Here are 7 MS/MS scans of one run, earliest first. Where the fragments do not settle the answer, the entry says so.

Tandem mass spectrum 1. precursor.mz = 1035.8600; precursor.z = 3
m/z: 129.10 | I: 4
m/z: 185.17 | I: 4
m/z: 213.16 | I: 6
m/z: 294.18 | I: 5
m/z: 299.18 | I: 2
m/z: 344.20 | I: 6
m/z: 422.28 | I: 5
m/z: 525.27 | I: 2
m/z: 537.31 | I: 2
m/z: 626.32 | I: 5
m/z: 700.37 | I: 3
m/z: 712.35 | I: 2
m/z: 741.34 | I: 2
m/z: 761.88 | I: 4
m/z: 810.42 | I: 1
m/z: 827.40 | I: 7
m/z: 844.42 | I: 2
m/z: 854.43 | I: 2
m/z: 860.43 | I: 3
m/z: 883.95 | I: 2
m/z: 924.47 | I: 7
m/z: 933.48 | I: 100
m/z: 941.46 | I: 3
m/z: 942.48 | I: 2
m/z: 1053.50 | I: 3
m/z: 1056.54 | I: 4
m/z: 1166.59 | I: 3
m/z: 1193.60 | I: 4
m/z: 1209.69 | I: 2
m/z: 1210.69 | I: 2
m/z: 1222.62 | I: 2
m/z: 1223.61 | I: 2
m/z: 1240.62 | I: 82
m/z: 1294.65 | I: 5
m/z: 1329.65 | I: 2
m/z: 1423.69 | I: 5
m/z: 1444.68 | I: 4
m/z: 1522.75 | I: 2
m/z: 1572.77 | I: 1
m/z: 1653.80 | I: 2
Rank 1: [Carbamyl]-ADYYAKEVTRVLMVETHNEIYDKFK (confidence 90%)
Modifications: carbamylation on the N-terminus
Intensity explained: 56%
Neutral mass: 3104.558 Da
What each peak is: {"933.48": "y15^2", "827.40": "y13^2", "213.16": "int. VL", "344.20": "int. VLM", "1423.69": "y11", "1294.65": "y10", "422.28": "y3", "294.18": "y2", "1193.60": "y9", "185.17": "int. VL-28", "1056.54": "y8", "761.88": "y12^2", "129.10": "y1-18", "700.37": "y5", "883.95": "y14^2", "1522.75": "y12", "1653.80": "y13", "537.31": "y4", "712.35": "y11^2"}

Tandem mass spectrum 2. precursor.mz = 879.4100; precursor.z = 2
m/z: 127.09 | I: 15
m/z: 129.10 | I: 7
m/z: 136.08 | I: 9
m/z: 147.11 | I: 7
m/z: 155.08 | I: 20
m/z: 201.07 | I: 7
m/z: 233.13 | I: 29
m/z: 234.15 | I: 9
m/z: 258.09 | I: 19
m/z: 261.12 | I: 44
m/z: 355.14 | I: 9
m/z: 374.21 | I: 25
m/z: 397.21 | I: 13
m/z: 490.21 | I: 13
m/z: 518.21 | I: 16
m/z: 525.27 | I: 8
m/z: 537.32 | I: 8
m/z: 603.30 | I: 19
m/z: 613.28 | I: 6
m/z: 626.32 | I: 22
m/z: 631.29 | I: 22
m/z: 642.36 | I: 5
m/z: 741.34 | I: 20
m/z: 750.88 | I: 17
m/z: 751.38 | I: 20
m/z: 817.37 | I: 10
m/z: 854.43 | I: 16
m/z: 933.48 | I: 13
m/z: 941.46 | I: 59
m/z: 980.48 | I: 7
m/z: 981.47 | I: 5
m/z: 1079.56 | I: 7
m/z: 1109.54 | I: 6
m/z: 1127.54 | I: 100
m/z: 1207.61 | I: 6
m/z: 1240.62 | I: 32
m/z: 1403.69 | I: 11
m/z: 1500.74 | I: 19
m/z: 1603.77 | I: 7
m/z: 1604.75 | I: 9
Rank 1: PC[Carbamidomethyl]PYIWSLDTQYSK (confidence 90%)
Modifications: carbamidomethylation on C2
Intensity explained: 84%
Neutral mass: 1756.805 Da
What each peak is: {"1127.54": "y9", "941.46": "y8", "261.12": "int. PY", "1240.62": "y10", "233.13": "int. PY-28", "374.21": "int. PYI", "626.32": "y5", "631.29": "b5", "741.34": "y6", "751.38": "y12^2 13C", "603.30": "a5", "258.09": "b2", "1500.74": "y12", "750.88": "y12^2", "854.43": "y7", "518.21": "b4", "397.21": "y3", "490.21": "a4", "1403.69": "y11", "817.37": "b6", "136.08": "immonium Y", "355.14": "b3", "234.15": "y2", "525.27": "y4", "147.11": "y1", "129.10": "y1-18", "1109.54": "y9-18", "613.28": "b5-18"}

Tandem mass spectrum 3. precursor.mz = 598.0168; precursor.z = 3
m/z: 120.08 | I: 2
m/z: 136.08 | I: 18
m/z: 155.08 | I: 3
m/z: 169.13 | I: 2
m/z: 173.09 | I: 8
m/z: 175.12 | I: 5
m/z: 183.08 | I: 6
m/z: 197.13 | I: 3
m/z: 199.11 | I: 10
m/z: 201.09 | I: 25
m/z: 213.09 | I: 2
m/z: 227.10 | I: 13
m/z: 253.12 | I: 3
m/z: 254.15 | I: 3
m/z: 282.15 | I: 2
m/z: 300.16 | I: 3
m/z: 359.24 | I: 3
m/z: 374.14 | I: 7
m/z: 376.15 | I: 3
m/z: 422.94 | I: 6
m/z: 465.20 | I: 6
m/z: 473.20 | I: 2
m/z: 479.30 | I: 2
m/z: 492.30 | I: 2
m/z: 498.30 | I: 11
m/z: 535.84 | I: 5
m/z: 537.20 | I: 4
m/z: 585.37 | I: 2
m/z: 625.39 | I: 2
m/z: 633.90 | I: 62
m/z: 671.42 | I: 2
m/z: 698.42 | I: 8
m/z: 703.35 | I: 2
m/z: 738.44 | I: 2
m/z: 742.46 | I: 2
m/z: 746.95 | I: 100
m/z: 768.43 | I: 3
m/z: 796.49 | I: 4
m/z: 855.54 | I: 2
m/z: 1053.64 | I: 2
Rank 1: EAVPEPVLLSRAELRL (confidence 90%)
Modifications: none
Intensity explained: 78%
Neutral mass: 1791.029 Da
What each peak is: {"746.95": "y13^2", "633.90": "y11^2", "201.09": "b2", "227.10": "int. PE", "498.30": "y13^3", "199.11": "int. PE-28", "173.09": "a2", "698.42": "y12^2", "183.08": "b2-18", "535.84": "y9^2", "796.49": "y14^2", "300.16": "b3", "197.13": "int. VP", "625.39": "y11-17^2", "169.13": "int. VP-28", "585.37": "y10^2", "738.44": "y13-17^2", "282.15": "b3-18", "479.30": "y8^2", "1053.64": "y9-17"}

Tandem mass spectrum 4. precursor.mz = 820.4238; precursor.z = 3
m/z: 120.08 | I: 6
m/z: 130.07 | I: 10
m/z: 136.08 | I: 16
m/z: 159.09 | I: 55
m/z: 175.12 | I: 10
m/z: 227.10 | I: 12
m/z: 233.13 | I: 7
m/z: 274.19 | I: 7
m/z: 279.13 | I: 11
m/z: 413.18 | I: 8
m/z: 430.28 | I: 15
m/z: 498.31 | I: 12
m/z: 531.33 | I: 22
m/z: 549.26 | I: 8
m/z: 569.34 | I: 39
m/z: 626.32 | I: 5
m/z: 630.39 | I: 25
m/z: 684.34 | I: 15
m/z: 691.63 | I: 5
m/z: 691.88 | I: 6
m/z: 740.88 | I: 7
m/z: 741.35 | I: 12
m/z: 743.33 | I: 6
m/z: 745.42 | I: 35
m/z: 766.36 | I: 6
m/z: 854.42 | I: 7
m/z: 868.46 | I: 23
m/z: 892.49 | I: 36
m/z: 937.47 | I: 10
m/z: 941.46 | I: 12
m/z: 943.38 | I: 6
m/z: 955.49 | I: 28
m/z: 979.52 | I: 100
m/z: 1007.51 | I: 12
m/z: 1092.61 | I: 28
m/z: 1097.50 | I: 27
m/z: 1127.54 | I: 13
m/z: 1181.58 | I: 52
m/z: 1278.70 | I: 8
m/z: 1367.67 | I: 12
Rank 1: N[Deamidated]RLLAPSDSPEWLSFDVTGVVR (confidence 99%)
Modifications: deamidation on N1
Intensity explained: 77%
Neutral mass: 2458.250 Da
What each peak is: {"979.52": "y9", "159.09": "immonium W", "1181.58": "b11", "569.34": "b5", "892.49": "y8", "745.42": "y7", "1092.61": "y10", "955.49": "b9", "630.39": "y6", "868.46": "b8", "531.33": "y5", "430.28": "y4", "684.34": "b12^2", "227.10": "int. PE", "1367.67": "b12", "498.31": "b4", "175.12": "y1", "937.47": "b9-18", "413.18": "int. PEW", "1278.70": "y11", "740.88": "b13^2", "274.19": "y2", "120.08": "immonium F"}

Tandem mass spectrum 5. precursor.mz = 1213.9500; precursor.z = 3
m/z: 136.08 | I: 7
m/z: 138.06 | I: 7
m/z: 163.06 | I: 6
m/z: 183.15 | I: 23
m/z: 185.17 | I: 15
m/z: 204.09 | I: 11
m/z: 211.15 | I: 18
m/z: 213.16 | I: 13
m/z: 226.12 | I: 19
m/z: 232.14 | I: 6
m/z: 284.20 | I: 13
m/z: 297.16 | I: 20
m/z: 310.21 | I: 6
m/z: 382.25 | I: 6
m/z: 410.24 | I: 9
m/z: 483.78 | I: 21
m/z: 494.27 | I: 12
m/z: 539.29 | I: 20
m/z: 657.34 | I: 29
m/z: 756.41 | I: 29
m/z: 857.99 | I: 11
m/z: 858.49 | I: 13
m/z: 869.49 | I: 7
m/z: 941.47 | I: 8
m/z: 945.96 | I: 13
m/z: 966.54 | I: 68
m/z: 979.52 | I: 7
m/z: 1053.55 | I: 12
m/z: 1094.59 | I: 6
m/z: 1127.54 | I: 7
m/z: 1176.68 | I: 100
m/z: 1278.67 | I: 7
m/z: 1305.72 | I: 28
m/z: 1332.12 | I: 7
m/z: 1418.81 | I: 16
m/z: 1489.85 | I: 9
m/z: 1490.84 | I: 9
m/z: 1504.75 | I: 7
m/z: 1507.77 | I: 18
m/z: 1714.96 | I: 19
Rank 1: LALYNQHNPGASAAPC[Carbamidomethyl]C[Carbamidomethyl]VPQALEPLPIVYYVGR as its M+1 isotope (confidence 90%)
Modifications: carbamidomethylation on C16 and carbamidomethylation on C17
Intensity explained: 80%
Neutral mass: 3638.828 Da (M+1 peak)
What each peak is: {"1176.68": "y10", "966.54": "y8", "756.41": "y6", "657.34": "y5", "1305.72": "y11", "183.15": "int. PL-28", "483.78": "y8^2", "539.29": "int. IVYY", "297.16": "int. PQA", "1714.96": "y15", "226.12": "int. PQ", "211.15": "int. PL", "1418.81": "y12", "185.17": "int. IV-28", "213.16": "int. IV", "858.49": "y15^2 13C", "494.27": "y4", "857.99": "y15^2", "1490.84": "y13 13C", "1489.85": "y13", "410.24": "int. PQAL", "136.08": "immonium Y", "869.49": "y7", "310.21": "int. PIV", "232.14": "y2"}

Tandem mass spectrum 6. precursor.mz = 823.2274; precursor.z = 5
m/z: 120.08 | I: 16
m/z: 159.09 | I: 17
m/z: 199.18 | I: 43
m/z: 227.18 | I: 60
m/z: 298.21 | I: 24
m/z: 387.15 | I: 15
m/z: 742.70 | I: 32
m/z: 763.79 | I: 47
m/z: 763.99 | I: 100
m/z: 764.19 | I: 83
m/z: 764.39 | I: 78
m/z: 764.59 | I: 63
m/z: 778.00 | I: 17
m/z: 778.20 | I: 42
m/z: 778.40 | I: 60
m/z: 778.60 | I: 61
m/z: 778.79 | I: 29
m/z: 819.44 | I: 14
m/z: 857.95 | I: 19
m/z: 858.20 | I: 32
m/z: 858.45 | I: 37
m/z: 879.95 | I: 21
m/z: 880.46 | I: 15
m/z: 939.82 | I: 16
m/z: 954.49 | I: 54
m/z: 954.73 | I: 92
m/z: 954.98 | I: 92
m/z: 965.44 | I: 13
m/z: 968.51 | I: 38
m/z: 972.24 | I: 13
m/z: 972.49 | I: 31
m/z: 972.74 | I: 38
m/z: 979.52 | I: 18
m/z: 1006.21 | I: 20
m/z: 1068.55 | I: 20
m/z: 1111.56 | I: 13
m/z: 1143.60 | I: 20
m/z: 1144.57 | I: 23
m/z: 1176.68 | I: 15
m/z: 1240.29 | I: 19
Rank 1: LLAPSDSPEWLSFDVTGVVRQWLSRGGEIEGFRLSAH (confidence 60%)
Neutral mass: 4111.101 Da
What each peak is: {"778.60": "y35^5 13C3", "778.40": "y35^5 13C2", "227.18": "b2", "199.18": "a2", "778.20": "y35^5 13C", "968.51": "y26^3", "298.21": "b3", "1143.60": "y30^3", "1006.21": "y27^3", "778.00": "y35^5", "159.09": "immonium W", "120.08": "immonium F"}

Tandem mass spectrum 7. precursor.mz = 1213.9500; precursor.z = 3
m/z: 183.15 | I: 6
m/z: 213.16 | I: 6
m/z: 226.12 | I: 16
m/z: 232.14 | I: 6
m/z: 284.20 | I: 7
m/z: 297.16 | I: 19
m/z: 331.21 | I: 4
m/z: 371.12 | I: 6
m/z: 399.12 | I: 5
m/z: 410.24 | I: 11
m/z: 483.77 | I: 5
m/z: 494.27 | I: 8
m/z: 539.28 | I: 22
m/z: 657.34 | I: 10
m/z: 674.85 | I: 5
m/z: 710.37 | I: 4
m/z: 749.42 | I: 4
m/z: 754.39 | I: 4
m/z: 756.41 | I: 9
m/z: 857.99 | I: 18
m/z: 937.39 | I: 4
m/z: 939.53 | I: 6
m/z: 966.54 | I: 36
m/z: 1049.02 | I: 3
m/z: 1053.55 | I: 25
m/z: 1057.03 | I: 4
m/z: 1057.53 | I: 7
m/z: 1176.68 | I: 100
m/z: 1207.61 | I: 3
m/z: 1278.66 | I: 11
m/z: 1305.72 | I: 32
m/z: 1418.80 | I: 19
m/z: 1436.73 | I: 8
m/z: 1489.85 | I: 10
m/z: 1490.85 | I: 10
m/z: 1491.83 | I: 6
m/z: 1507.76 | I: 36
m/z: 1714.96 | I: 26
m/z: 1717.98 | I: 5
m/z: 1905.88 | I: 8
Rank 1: LALYNQHNPGASAAPC[Carbamidomethyl]C[Carbamidomethyl]VPQALEPLPIVYYVGR as its M+1 isotope (confidence 85%)
Modifications: carbamidomethylation on C16 and carbamidomethylation on C17
Intensity explained: 69%
Neutral mass: 3638.828 Da (M+1 peak)
What each peak is: {"1176.68": "y10", "966.54": "y8", "1305.72": "y11", "1714.96": "y15", "539.28": "int. PQALE", "297.16": "int. PQA", "1418.80": "y12", "857.99": "y15^2", "226.12": "int. PQ", "410.24": "int. PQAL", "657.34": "y5", "1490.85": "y13 13C", "1489.85": "y13", "756.41": "y6", "494.27": "y4", "213.16": "int. IV", "232.14": "y2", "483.77": "y8^2", "331.21": "y3", "1207.61": "prec-18^3"}

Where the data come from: This sample is of Homo sapiens origin. Ions fragmented via HCD.